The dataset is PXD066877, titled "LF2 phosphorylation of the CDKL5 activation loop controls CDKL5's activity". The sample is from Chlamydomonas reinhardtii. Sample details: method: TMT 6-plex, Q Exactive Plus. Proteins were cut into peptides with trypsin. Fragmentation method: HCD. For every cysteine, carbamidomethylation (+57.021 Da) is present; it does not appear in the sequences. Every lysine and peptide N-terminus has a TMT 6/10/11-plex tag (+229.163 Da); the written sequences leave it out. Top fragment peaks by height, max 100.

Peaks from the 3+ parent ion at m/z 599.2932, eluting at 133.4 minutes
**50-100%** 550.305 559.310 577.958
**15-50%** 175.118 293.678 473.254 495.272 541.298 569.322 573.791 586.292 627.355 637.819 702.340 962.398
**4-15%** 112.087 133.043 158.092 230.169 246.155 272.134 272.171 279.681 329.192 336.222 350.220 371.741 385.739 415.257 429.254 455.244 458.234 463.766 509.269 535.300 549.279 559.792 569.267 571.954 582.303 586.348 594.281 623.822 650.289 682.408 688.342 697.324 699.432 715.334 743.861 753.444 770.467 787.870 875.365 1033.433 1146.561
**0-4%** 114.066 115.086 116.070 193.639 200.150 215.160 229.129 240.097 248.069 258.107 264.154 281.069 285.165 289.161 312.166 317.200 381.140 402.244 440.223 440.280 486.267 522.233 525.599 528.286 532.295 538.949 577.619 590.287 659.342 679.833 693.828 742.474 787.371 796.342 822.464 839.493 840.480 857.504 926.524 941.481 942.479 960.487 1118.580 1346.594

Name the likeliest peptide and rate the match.
RAELASCEQEM(ox)AR (prob. 0.99)

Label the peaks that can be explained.
112.087 [R-NH3 immonium]; 133.043 [C(cam) immonium]; 158.092 [y1-NH3]; 175.118 [y1]; 193.639 [b1^2]; 229.129 [y2-NH3]; 230.169 [intact tag]; 246.155 [y2]; 285.165 [b3-NH3^2]; 293.678 [b3^2]; 329.192 [y3-CH4SO]; 350.220 [b4^2]; 385.739 [b5^2]; 429.254 [b6^2]; 440.280 [b2-NH3]; 458.234 [y4-CH4SO]; 509.269 [b7^2]; 522.233 [y4]; 569.322 [b3-NH3]; 573.791 [b8^2]; 577.958 [prec-CH4SO^3]; 586.292 [y5-CH4SO]; 586.348 [b3]; 637.819 [b9^2]; 650.289 [y5]; 682.408 [b4-NH3]; 693.828 [b10-NH3^2]; 699.432 [b4]; 702.340 [b10^2]; 715.334 [y6-CH4SO]; 742.474 [a5]; 753.444 [b5-NH3]; 770.467 [b5]; 839.493 [b6-H2O]; 840.480 [b6-NH3]; 857.504 [b6]; 875.365 [y7-CH4SO]; 962.398 [y8-CH4SO]; 1033.433 [y9-CH4SO]; 1346.594 [y12-CH4SO]